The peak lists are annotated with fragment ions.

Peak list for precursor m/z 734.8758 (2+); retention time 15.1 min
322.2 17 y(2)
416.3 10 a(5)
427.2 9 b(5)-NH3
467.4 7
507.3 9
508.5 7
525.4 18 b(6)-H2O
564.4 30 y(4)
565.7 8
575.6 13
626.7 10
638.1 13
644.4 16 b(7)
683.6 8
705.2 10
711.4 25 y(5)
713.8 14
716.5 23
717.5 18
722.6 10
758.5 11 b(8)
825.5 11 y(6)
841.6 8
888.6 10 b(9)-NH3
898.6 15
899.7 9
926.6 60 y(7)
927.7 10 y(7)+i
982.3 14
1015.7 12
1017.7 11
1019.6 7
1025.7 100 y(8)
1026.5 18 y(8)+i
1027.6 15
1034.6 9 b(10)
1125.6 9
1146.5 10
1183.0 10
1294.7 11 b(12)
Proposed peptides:
* GTQ[Deamidated]GVVTNFEIFR (prob. 0.75)
Observed mass: 1467.737 Da

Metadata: Biological source: Rattus norvegicus. Cleaved with trypsin. The instrument in this experiment was LTQ Orbitrap Elite. MS2 resolution: low (0.5 m/z tolerance).